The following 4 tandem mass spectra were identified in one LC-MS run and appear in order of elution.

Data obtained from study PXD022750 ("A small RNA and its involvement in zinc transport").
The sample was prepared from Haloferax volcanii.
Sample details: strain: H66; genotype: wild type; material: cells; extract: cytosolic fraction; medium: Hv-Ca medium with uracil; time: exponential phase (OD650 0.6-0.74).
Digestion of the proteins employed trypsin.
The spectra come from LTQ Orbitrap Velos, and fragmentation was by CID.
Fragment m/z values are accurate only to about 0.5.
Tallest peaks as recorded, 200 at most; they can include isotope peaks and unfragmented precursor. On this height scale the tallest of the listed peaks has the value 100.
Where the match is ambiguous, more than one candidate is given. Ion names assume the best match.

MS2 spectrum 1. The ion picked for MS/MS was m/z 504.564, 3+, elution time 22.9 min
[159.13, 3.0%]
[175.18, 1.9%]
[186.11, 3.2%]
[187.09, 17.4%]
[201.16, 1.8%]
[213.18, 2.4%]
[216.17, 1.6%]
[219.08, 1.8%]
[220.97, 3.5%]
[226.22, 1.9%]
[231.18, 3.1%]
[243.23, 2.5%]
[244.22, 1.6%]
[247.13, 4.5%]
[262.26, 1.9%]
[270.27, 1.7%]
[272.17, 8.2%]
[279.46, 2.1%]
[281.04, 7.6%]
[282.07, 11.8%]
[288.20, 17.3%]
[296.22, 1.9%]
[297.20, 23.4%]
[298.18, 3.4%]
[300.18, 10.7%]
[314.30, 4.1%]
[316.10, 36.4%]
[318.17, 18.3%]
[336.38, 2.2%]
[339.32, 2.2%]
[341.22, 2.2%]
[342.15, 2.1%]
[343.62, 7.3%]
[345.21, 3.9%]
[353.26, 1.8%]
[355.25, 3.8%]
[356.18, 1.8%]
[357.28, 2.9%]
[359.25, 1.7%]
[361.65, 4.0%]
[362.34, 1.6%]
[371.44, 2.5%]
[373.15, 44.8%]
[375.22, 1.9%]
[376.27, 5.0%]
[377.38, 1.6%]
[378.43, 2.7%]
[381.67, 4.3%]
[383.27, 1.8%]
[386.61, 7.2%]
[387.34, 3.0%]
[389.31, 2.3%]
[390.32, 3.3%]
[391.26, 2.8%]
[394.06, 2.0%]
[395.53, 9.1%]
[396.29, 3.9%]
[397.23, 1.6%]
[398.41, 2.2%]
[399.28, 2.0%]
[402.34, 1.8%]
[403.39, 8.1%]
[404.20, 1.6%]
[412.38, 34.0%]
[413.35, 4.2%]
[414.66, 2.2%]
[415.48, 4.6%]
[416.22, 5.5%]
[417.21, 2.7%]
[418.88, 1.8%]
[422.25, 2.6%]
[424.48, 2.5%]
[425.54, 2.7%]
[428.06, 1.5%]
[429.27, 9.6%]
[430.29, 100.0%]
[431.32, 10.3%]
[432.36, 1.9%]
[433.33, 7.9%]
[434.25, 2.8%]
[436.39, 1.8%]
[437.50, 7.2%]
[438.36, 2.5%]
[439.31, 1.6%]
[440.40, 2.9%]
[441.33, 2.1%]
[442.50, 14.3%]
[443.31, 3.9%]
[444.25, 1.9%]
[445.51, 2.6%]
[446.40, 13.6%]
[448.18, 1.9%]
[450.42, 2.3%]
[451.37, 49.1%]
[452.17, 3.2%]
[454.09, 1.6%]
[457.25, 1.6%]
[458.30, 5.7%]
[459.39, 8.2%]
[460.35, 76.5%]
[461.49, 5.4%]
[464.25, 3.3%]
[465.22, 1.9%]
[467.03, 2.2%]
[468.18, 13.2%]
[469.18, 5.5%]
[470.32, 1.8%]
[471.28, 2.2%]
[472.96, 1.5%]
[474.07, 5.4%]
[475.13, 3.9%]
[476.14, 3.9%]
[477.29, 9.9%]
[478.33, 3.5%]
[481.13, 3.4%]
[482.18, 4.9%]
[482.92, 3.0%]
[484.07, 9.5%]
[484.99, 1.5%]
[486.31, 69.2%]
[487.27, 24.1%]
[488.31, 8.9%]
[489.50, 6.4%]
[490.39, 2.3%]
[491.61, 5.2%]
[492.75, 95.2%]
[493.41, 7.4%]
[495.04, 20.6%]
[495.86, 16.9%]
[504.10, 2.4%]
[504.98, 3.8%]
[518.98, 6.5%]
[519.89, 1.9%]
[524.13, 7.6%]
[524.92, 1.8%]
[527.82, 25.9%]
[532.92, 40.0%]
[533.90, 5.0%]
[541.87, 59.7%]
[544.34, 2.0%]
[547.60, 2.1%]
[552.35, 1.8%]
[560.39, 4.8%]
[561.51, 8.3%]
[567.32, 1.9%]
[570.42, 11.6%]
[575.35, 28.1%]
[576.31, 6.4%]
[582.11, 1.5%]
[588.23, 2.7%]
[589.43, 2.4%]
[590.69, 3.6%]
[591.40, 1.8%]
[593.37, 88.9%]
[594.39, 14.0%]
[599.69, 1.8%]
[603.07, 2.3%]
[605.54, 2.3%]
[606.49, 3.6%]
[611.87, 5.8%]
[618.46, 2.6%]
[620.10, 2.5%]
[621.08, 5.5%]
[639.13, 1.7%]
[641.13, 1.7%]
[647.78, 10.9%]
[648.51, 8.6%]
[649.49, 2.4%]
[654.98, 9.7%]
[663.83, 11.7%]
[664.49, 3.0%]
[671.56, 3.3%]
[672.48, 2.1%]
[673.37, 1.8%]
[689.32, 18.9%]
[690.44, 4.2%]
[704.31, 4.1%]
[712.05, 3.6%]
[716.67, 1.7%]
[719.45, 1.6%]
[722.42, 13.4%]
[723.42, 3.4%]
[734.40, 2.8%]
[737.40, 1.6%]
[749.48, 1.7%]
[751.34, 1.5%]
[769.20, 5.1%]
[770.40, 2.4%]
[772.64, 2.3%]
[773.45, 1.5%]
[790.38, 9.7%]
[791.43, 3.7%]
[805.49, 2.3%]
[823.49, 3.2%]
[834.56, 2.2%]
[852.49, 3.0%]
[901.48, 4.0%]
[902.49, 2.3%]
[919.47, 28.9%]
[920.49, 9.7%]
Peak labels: 430.29 y4, 593.37 y5, 460.35 b8++, 541.87 b9++, 451.37 b8-H2O++, 373.15 y3, 532.92 b9-H2O++, 412.38 y7++, 919.47 b8, 575.35 y5-H2O, 297.20 b3-NH3 or y5++, 689.32 b6, 594.39 y5 iso1, 722.42 y6, 663.83 y11++, 570.42 b10++, 431.32 y4 iso1, 654.98 y11-H2O++, 920.49 b8 iso1, 790.38 b7, 429.27 b4, 561.51 b10-H2O++, 272.17 y2, 403.39 y7-H2O++, 690.44 b6 iso1, 314.30 b3, 791.43 b7 iso1, 723.42 y6 iso1, 186.11 b2, 823.49 y7
Sequence: ANKDMETEYGTPR
Probability: 0.99
Protein: Adenylate kinase (adk, A0A558G9H6) | Species: Haloferax volcanii

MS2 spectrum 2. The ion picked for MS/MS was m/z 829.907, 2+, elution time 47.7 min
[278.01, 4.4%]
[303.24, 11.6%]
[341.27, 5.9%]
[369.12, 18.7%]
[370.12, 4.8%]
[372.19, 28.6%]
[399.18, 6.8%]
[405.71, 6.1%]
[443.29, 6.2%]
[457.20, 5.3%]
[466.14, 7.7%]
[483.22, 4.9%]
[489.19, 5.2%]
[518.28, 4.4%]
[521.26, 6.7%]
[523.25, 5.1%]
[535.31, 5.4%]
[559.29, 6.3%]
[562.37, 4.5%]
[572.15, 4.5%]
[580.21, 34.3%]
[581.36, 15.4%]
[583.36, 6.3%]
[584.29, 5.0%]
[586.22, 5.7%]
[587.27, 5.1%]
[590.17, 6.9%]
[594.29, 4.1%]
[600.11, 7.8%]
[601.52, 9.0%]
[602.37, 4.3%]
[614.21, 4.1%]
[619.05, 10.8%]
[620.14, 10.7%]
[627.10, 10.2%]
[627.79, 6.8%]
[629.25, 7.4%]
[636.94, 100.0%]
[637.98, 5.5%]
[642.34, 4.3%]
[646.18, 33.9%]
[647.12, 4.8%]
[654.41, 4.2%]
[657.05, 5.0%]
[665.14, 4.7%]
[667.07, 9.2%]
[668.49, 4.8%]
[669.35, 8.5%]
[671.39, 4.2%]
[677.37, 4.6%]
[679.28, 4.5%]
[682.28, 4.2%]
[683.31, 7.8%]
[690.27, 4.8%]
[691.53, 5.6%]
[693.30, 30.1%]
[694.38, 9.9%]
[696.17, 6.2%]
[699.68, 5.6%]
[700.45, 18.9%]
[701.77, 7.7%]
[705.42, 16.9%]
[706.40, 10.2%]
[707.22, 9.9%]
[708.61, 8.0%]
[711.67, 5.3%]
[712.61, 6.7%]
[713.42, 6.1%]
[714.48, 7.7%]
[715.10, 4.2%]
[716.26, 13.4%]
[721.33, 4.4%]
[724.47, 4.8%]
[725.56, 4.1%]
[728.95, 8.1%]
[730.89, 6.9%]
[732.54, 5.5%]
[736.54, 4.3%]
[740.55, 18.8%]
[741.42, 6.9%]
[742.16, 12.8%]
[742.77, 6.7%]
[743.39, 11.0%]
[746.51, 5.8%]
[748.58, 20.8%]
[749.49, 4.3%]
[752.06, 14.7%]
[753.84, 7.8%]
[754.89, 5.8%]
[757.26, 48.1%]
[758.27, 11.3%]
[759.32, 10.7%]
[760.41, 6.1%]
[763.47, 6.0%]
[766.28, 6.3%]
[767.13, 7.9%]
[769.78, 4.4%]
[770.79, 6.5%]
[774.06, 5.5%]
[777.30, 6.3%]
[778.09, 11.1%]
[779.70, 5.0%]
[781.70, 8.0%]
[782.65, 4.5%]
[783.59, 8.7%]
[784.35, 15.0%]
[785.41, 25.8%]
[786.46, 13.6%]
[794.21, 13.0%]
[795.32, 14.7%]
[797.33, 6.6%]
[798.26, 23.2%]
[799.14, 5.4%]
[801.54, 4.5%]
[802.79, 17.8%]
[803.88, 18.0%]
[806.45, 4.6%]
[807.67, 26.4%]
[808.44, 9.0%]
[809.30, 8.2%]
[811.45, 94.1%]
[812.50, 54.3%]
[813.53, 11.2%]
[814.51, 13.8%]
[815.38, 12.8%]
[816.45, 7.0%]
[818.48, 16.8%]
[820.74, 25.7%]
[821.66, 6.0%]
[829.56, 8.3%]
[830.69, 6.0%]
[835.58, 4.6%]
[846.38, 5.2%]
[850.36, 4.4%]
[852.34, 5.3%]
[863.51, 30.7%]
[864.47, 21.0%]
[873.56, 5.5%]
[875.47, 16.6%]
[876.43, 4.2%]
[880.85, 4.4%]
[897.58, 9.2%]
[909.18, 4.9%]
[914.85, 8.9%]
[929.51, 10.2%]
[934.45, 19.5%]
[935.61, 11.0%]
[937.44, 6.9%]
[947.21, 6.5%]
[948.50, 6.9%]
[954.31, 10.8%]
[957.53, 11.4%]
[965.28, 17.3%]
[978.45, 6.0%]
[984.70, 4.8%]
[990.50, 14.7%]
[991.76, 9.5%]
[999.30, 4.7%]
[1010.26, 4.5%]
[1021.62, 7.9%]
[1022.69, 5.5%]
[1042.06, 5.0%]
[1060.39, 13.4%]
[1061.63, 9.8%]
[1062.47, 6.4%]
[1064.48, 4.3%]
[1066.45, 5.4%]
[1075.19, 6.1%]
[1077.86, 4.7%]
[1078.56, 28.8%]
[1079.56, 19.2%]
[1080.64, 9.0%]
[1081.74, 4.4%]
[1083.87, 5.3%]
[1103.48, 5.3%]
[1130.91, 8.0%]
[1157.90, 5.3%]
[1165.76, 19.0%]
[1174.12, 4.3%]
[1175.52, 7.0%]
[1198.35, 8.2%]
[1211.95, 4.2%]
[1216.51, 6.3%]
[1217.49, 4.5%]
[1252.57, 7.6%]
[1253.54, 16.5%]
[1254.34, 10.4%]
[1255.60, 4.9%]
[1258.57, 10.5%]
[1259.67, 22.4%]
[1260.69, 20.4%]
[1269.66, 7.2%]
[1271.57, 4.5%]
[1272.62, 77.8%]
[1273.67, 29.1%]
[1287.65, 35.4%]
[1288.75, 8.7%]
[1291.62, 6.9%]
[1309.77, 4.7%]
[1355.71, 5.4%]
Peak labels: 636.94 y13++, 1272.62 y13, 1287.65 b13, 580.21 b6-H2O, 1273.67 y13 iso1, 372.19 y4, 369.12 b4-H2O, 705.42 y7, 818.48 y8, 875.47 y9, 784.35 b8, 990.50 y10, 752.06 y15++, 954.31 b10, 1288.75 b13 iso1, 669.35 b7, 466.14 b5-H2O, 1269.66 b13-H2O, 1175.52 y12, 937.44 b10-NH3, 1216.51 b12, 443.29 y5, 370.12 b4-H2O iso1, 1217.49 b12 iso1, 876.43 y9 iso1
Sequence: GVTEPNADGLDFAPGAK
Probability: 0.99

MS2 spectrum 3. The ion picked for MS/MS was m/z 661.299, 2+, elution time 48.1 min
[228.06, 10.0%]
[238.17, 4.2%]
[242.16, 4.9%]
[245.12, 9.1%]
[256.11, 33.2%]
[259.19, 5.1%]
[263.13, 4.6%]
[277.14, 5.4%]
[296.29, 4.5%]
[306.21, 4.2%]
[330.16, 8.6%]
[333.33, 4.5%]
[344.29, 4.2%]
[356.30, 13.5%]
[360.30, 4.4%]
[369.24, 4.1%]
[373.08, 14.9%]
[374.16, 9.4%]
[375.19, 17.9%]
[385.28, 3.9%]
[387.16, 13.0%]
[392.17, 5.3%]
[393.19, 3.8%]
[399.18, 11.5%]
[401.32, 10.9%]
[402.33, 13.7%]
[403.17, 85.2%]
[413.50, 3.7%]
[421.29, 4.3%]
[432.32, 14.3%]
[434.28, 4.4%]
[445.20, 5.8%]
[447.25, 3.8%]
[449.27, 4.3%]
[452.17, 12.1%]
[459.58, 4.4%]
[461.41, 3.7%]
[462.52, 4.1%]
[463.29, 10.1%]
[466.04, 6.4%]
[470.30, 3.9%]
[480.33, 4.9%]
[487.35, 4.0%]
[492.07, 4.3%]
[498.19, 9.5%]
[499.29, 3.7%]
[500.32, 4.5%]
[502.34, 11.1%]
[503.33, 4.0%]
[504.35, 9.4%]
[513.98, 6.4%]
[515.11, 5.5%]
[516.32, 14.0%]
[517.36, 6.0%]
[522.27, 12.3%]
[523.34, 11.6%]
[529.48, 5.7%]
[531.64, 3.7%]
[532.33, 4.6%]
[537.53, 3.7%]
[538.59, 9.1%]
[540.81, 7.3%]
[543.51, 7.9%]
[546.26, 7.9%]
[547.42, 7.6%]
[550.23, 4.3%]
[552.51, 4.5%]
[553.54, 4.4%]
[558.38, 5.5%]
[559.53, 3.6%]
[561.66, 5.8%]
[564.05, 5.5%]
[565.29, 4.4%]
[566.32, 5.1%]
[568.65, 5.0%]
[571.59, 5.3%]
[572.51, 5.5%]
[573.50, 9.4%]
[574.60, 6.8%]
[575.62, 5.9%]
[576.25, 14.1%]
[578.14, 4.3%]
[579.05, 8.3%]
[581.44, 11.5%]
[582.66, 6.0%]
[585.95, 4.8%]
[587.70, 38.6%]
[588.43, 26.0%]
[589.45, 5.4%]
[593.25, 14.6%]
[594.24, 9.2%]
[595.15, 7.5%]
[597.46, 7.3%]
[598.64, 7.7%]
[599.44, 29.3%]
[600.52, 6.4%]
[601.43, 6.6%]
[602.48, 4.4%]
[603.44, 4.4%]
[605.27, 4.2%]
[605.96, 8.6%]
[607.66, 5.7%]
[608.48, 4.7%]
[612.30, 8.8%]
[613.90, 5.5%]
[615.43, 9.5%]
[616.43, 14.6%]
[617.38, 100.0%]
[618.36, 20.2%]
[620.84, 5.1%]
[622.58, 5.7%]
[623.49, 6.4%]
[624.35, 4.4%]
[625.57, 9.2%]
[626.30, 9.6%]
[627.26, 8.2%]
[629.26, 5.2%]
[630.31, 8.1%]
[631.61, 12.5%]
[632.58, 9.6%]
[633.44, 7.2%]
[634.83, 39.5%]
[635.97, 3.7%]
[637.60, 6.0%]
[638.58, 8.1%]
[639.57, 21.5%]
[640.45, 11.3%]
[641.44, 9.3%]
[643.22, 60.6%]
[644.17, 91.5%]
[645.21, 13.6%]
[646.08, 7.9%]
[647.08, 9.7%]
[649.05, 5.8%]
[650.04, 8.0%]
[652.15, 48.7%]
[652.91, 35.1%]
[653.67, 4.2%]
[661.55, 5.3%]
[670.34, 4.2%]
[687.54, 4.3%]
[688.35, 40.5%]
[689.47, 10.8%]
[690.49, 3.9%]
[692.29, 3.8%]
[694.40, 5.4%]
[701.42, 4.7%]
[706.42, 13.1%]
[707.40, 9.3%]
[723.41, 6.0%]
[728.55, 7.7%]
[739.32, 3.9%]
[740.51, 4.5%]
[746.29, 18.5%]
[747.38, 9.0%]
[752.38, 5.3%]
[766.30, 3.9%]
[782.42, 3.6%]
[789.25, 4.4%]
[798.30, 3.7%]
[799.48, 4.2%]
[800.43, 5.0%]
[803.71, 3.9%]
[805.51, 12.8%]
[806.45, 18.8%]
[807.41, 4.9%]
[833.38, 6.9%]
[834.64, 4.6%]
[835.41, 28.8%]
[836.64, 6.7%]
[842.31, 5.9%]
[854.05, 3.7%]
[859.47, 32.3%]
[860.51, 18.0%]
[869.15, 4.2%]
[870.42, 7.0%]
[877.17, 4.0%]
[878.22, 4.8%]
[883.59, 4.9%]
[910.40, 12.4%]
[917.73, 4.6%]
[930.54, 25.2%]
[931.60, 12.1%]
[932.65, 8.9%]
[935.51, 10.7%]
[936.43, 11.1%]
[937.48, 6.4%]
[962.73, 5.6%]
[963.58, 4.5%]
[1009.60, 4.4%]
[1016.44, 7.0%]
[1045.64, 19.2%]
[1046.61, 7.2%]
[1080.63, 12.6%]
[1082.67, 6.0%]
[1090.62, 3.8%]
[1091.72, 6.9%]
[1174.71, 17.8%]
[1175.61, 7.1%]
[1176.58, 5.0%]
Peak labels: 652.15 p-H2O++, 859.47 b7, 599.44 b5, 930.54 b8, 1045.64 b9, 746.29 b6, 860.51 b7 iso1, 1174.71 b10, 576.25 y5, 387.16 b3, 931.60 b8 iso1, 581.44 b5-H2O, 935.51 y8, 463.29 y4, 747.38 b6 iso1, 1175.61 b10 iso1, 600.52 b5 iso1, 723.41 y6, 277.14 y2, 392.17 y3, 369.24 b3-H2O
Sequence: RTEPDFLADEE
Probability: 0.99
Protein: Threonine--tRNA ligase (thrS, A0A8T5CEY6) | Species: Haloferax volcanii

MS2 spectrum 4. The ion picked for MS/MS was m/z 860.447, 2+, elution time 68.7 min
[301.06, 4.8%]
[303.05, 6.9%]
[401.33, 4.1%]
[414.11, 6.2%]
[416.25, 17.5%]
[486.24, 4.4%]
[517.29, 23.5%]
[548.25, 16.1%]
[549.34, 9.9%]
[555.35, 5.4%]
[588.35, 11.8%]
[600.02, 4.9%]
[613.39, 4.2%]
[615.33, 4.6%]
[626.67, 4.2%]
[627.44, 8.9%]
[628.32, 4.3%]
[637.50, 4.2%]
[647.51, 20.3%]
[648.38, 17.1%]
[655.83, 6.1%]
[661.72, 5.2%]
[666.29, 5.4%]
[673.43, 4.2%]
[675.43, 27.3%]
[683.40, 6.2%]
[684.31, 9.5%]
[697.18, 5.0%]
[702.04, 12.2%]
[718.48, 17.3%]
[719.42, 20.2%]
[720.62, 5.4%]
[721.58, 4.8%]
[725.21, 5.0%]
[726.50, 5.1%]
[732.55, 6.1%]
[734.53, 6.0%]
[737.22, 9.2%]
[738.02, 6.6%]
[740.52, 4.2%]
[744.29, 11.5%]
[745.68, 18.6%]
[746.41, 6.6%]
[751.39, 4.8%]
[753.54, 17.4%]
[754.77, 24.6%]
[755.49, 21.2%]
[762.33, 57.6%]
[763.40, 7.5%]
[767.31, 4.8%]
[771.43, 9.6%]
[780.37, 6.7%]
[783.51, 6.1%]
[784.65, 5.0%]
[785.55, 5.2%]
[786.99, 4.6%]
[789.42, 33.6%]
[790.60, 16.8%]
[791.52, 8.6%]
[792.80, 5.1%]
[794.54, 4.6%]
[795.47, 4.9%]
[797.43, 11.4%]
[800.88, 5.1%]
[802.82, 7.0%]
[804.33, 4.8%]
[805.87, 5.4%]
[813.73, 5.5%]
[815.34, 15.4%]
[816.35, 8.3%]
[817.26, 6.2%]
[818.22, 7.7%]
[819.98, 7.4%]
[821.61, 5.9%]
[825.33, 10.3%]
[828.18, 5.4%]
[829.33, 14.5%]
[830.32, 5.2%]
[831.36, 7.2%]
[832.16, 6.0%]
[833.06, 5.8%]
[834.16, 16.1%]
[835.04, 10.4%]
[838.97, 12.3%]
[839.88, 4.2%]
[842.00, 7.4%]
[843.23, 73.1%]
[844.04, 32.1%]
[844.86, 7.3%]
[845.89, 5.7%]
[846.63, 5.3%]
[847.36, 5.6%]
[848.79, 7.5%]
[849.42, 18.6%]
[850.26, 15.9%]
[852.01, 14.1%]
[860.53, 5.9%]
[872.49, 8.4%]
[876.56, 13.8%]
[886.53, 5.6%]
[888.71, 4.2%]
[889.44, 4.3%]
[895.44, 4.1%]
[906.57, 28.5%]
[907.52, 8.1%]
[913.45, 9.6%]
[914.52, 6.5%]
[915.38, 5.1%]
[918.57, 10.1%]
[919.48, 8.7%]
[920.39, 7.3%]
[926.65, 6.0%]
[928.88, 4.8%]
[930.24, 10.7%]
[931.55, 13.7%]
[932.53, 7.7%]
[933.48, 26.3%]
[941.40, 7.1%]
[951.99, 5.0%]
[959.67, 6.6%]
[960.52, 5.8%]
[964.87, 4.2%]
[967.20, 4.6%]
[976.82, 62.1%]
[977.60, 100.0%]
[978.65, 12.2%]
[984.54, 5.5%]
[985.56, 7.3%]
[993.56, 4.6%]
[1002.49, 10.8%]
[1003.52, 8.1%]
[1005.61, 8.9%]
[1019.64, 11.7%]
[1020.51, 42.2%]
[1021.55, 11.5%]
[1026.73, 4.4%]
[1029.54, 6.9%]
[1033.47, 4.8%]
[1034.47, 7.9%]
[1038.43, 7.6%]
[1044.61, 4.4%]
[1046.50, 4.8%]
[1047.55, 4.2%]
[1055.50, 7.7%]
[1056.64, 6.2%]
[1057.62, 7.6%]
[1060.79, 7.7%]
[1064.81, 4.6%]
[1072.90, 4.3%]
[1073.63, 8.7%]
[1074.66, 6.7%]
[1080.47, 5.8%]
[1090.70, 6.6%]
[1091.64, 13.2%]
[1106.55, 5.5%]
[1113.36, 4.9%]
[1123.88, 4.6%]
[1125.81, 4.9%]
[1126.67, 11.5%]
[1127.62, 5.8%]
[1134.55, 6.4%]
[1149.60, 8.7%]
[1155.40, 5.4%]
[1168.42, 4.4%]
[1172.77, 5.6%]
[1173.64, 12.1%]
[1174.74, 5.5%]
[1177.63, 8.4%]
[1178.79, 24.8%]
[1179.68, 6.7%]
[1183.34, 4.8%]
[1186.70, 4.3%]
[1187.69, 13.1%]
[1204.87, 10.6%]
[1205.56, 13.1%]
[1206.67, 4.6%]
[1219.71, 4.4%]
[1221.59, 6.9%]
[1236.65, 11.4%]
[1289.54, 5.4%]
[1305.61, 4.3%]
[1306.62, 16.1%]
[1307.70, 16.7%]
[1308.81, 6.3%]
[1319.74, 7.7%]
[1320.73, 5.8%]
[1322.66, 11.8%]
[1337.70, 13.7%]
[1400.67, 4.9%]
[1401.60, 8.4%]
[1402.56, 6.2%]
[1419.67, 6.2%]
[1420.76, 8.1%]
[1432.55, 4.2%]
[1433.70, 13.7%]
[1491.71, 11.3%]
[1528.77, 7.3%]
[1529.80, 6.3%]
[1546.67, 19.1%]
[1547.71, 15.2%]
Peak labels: 789.42 y7, 647.51 y5, 718.48 y6, 790.60 y7 iso1, 1306.62 y12, 548.25 y4, 931.55 b9, 1019.64 y9, 1002.49 b10, 918.57 y8, 913.45 b9-H2O, 771.43 y7-H2O, 684.31 b7-NH3, 1073.63 b11, 1177.63 y11, 1003.52 b10 iso1, 932.53 b9 iso1, 1319.74 b13, 1055.50 b11-H2O, 1528.77 b15-NH3, 985.56 b10-NH3, 1074.66 b11 iso1, 1090.70 y10, 1529.80 b15-NH3 iso1, 683.40 b7-H2O, 1320.73 b13 iso1, 984.54 b10-H2O, 673.43 a7, 613.39 b6-NH3, 401.33 y3
Sequence: TQAIESATEAAVM[Oxidation]ILR
Probability: 0.90
Protein: Thermosome subunit 1 (cct1, O30561) | Species: Haloferax volcanii